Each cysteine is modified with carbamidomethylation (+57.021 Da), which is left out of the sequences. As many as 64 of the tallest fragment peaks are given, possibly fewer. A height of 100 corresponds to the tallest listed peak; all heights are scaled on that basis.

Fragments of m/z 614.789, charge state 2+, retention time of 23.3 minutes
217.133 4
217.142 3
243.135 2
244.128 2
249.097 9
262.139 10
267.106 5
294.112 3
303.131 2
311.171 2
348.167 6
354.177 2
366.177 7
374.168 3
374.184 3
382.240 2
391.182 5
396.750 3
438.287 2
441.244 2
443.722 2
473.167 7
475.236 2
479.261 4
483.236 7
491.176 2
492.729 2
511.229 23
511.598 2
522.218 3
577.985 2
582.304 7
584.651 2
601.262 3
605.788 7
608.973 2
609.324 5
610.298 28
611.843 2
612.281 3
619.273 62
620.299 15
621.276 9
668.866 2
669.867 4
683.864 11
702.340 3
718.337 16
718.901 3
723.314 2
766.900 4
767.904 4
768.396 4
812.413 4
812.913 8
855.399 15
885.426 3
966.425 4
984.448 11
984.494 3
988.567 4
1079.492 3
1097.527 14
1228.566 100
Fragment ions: a2 (217.133) | internal IE (243.135) | y2-H2O (244.128) | internal EH-H2O (249.097) | y2 (262.139) | internal EH (267.106) | internal EHV-H2O (348.167) | b6^2 (354.177) | internal EHV (366.177) | b3 (374.168) | y3 (391.182) | internal PMED (473.167) | internal IEHV (479.261) | a4 (483.236) | y8^2 (492.729) | b4 (511.229) | y4 (522.218) | a5 (582.304) | y5-H2O (601.262) | precursor-H2O^2 (605.788) | b5 (610.298) | y5 (619.273) | y6 (718.337) | y7 (855.399) | y8-H2O (966.425) | y8 (984.448) | y9 (1097.527) | precursor (1228.566)
Best hit: MIEHVPMEDK, probability 99%
Chemical formula: C52H85N13O17S2
Matched intensity: 73%
Source protein: Anti-sigma factor NepR (nepR, A0A0H3CFC9)
Species: Caulobacter vibrioides
Order not fixed by the main ion series: D9-K10

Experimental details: Species of origin: Caulobacter vibrioides NA1000. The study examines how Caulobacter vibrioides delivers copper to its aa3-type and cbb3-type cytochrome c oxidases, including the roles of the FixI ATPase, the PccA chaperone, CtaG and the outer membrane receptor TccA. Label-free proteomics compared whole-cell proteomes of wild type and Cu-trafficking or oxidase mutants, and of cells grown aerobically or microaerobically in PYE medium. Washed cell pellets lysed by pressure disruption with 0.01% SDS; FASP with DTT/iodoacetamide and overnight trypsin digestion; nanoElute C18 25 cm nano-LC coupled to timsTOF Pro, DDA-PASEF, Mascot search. Sample details: strain: NA1000; material: whole cells. For digestion, trypsin was used. Tandem mass spectra were obtained on timsTOF Pro.